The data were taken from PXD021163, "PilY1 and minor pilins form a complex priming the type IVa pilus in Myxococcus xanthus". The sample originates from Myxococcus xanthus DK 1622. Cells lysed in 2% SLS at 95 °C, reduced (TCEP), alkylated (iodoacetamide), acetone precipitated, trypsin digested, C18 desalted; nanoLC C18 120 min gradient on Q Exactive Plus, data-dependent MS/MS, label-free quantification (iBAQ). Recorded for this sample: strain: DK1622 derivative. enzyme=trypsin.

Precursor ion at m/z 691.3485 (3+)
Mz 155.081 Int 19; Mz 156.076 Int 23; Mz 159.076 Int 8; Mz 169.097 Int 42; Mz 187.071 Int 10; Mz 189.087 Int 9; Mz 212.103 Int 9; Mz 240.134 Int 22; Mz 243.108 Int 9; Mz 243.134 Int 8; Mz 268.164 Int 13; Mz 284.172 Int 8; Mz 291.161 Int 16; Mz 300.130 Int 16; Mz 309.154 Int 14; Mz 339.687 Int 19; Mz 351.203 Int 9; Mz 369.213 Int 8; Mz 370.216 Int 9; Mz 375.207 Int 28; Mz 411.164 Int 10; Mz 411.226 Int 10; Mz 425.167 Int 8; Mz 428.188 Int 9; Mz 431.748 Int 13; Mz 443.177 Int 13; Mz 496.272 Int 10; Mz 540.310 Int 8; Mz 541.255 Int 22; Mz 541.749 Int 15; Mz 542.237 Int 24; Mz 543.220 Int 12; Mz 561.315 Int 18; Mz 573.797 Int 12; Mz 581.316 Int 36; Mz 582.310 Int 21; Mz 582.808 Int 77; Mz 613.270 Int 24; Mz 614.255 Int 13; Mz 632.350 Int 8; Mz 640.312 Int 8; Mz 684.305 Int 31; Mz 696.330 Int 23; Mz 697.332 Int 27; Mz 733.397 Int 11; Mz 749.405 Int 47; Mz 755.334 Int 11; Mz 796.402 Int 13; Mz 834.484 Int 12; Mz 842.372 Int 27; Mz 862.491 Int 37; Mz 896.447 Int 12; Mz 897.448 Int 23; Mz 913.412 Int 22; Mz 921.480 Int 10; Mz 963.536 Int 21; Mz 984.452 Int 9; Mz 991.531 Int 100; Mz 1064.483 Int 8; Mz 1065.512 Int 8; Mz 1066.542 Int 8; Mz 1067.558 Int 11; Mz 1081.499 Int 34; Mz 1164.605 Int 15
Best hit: VRNPNPALEPAASAAANQGSH
Conf.: very strong, 99%
PTMs: none
Precursor error: +2.0 ppm
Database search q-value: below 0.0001
Protein: Molybdopterin oxidoreductase, iron-sulfur binding subunit (MXAN_6079, Q1CZF9)
Taxon: Myxococcus xanthus
Precursor neutral mass: 2071.024 Da
Stretches of unproven order: V1-N3, P4-N5, S13-A14
Matched peaks: 156.076 [y1], 159.076 [internal AS], 169.097 [internal PA], 212.103 [internal NP], 240.134 [internal PAA], 243.108 [y2], 243.134 [internal LE], 291.161 [b5²⁺], 300.130 [y3], 309.154 [internal PNP], 339.687 [b6²⁺], 370.216 [b3], 375.207 [b7²⁺], 411.164 [y4-NH3], 411.226 [internal PALE], 428.188 [y4], 431.748 [b8²⁺], 496.272 [b9²⁺], 541.255 [y12²⁺], 542.237 [y5], 581.316 [b5], 613.270 [y6], 684.305 [y7], 749.405 [b7], 842.372 [y9], 862.491 [b8], 913.412 [y10], 963.536 [a9], 984.452 [y11], 991.531 [b9], 1064.483 [y12-NH3], 1081.499 [y12]